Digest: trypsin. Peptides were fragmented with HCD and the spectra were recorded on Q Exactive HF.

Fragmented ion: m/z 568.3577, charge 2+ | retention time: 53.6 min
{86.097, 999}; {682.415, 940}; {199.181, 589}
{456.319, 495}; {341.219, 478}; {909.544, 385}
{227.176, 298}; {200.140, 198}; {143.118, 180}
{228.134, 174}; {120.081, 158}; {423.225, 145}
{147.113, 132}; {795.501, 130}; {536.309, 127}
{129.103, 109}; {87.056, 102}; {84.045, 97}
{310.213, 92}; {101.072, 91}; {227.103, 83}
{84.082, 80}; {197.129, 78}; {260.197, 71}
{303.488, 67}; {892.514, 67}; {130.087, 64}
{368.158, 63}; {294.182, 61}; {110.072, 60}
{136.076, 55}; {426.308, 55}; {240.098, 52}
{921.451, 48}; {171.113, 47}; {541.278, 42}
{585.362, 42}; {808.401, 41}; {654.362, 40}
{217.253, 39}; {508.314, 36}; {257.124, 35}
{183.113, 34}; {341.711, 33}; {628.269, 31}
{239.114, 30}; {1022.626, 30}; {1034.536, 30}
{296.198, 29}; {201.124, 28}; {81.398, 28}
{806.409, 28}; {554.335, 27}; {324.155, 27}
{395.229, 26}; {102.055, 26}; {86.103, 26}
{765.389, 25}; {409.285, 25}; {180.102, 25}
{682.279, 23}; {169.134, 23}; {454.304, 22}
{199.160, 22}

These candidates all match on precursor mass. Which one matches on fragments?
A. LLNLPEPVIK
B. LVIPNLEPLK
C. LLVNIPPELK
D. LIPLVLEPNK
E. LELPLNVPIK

Choose A, LLNLPEPVIK. Count of matched b and y ions: 12 for A, 3 for B, 5 for C, 4 for D and 4 for E.

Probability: 0.99
Marked peaks: 147.11 y1 | 260.20 y2 | 456.32 y4 | 585.36 y5 | 682.42 y6 | 341.71 y6²⁺ | 795.50 y7 | 909.54 y8 | 1022.63 y9 | 227.18 b2 | 341.22 b3 | 454.30 b4 | 129.10 y1-H2O | 130.09 y1-NH3 | 892.51 y8-NH3 | 199.18 a2 | 426.31 a4 | 169.13 internal PV-CO | 197.13 internal PV | 200.14 internal LN-CO | 227.10 internal PE | 228.13 internal LN | 310.21 internal PVI | 324.16 internal PEP | 423.23 internal PEPV | 536.31 internal PEPVI | 84.05 immonium E-H2O | 84.08 immonium K-NH3 | 86.10 immonium L/I | 87.06 immonium N | 102.06 immonium E